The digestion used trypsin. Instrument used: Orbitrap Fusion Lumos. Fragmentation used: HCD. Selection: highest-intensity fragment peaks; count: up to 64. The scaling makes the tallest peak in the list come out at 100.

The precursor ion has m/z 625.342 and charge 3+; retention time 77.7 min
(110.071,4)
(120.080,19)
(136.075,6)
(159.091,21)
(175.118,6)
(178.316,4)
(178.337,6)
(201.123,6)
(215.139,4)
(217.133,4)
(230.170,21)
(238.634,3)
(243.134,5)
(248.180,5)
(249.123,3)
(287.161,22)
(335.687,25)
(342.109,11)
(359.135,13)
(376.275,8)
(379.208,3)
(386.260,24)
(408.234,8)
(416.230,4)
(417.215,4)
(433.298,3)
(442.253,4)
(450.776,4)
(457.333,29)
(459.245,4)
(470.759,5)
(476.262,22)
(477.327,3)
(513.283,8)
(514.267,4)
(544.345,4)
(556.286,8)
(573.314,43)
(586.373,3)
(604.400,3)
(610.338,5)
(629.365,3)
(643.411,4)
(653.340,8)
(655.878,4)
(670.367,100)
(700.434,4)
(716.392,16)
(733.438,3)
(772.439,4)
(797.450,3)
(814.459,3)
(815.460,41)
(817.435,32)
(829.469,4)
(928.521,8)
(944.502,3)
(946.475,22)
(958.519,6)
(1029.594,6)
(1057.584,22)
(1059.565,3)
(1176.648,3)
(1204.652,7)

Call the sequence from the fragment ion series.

Charge 3+ and m/z 625.342 put the neutral mass of the precursor at 1873.004 Da.

y ions, from the C-terminus, starting at water plus a proton (19.018):
y1 175.118: +156.100 = R
y3 379.208: +204.090 = a gap, perhaps F + G
y4 476.262: +97.054 = P
y5 573.314: +97.052 = P
y6 670.367: +97.053 = P
y7 817.435: +147.068 = F
y8 946.475: +129.040 = E
y9 1059.565: +113.090 = L/I
Gap from the last y ion to MH+: 814.45 = an open gap

Beginning at a proton (1.007), read the b ions from the N-terminus:
b2 457.333: +456.326 = a gap, perhaps K(+229.16) + V
b3 643.411: +186.078 = W
b4 700.434: +57.023 = G
b5 815.460: +115.026 = D
b7 1057.584: +242.124 = a gap, perhaps E + L/I
b8 1204.652: +147.068 = F

Putting the steps together: [gap 456.326]WGDLEFPPP[gap 204.090]R. This is not a full sequence. I and L are not distinguished.

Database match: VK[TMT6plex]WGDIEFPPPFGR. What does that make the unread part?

456.326: VK[TMT6plex], 456.326 by calculation
204.090: FG, 204.090 by calculation
Its calculated mass is 1873.009 Da, and the precursor gives 1873.004.

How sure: 99%
Ion assignments: imm. F (120.08), imm. W (159.09), y1 (175.12), IE-CO internal (215.14), intact tag (230.17), y4²⁺ (238.63), IE internal (243.13), y5²⁺ (287.16), y6²⁺ (335.69), WGD internal (359.14), y3 (379.21), b5²⁺ (408.23), b2 (457.33), y4 (476.26), K[TMT6plex]W internal (544.35), y5-NH3 (556.29), y5 (573.31), b3 (643.41), y6-NH3 (653.34), y6 (670.37), b4 (700.43), K[TMT6plex]WGD internal (716.39), b5-H2O (797.45), b5 (815.46), y7 (817.44), y8 (946.48), a7 (1029.59), b7 (1057.58), y9 (1059.57), b8 (1204.65)